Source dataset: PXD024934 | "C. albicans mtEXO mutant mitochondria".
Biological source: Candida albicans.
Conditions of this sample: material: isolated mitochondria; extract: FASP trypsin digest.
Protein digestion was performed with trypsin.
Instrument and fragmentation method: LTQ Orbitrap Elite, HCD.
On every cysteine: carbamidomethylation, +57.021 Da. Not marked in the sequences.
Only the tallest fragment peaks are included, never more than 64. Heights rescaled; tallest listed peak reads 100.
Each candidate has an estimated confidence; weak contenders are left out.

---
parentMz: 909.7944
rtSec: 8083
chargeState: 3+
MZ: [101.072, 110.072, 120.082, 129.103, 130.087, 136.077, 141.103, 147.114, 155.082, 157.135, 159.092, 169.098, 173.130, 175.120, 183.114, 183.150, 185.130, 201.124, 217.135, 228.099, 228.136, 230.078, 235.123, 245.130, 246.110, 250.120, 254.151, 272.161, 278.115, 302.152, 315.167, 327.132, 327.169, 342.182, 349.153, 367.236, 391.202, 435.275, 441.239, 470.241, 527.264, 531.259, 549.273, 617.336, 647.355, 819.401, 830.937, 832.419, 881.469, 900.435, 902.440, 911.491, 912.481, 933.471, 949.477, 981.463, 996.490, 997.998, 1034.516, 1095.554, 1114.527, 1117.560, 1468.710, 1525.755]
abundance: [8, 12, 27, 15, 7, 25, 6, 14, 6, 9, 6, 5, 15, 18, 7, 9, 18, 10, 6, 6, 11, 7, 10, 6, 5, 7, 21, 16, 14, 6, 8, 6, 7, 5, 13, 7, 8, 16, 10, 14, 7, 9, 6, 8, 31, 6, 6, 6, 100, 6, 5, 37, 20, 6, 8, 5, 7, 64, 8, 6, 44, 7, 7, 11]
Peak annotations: 881.469 y7, 997.998 y17++, 647.355 y5, 120.082 F immonium, 136.077 Y immonium, 254.151 b3-H2O, 175.120 y1, 185.130 b2, 272.161 b3, 435.275 y3, 173.130 internal-SI-CO, 278.115 internal-NY, 470.241 internal-PPFQ, 349.153 internal-NYA, 110.072 H immonium, 1525.755 y13, 228.136 internal-IN, 201.124 internal-SI, 235.123 internal-PH, 441.239 y7++, 157.135 a2, 101.072 Q immonium, 949.477 y16++, 315.167 internal-SIN, 391.202 internal-INY, 183.114 internal-SI-H2O, 367.236 b4-H2O, 996.490 y8, 527.264 internal-PPFQG, 250.120 internal-NY-CO, 217.135 internal-PF-CO, 141.103 internal-AP-CO, 245.130 internal-PF, 1095.554 y9, 155.082 internal-GP, 302.152 internal-GPF, 169.098 internal-AP, 342.182 internal-PPF
Potential peptides:
* IASINYAPPFQGPFEVDPHPDFIR (near certain)
Modifications: none
Calculated monoisotopic mass: 2726.3493 Da
Matched intensity: 68%
Bonds covered: 11 of 23
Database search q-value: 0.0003
Stretches of unproven order: I1-A2, I4-A7, P9-Q11, G12-E15, P18-H19, P20-D21, F22-I23